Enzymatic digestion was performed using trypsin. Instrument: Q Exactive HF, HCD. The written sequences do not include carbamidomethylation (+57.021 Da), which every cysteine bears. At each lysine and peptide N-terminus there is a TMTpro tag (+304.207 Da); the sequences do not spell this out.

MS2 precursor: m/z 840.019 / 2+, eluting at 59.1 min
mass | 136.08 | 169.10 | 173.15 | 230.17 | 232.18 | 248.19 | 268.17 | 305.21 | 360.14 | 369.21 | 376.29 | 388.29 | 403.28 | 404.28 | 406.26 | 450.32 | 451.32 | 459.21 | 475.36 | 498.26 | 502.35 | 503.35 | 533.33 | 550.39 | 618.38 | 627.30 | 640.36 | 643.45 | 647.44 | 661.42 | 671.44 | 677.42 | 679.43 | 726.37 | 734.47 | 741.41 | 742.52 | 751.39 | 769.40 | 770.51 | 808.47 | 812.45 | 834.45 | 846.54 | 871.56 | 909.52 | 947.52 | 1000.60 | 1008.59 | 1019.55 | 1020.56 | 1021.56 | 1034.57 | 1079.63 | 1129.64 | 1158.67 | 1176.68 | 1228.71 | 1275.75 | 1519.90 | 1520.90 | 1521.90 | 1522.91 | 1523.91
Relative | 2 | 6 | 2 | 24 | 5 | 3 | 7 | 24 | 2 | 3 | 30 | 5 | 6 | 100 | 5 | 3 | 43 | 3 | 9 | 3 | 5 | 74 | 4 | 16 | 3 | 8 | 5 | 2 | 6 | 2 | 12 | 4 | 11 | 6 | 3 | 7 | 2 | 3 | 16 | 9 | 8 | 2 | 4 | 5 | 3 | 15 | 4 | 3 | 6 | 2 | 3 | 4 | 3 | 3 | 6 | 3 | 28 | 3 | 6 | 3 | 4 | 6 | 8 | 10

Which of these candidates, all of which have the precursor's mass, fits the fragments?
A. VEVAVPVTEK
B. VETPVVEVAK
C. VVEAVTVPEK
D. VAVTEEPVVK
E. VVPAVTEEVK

Best fit: E

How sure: near certain, 99%
Peak labels: internal-PA = 169.10, internal-VPA = 268.17, tag ion = 305.21, internal-TEE = 360.14, internal-PAVT = 369.21, a1 = 376.29, b1 = 404.28, y1 = 451.32, internal-VTEE = 459.21, a2 = 475.36, internal-PAVTE = 498.26, b2 = 503.35, y2 = 550.39, internal-PAVTEE = 627.30, a4 = 643.45, y3-H2O = 661.42, b4 = 671.44, y3 = 679.43, a5 = 742.52, b5 = 770.51, y4 = 808.47, b6 = 871.56, y5 = 909.52, b7 = 1000.60, y6 = 1008.59, y7 = 1079.63, b8 = 1129.64, y8-H2O = 1158.67, y8 = 1176.68, b9 = 1228.71, y9 = 1275.75
Looks chimeric with: VVDTDLSPVK/2 at m/z 841.01, with b3 = 618.38, y3 = 647.44, y4 = 734.47, b5 = 834.45, b7 = 1034.57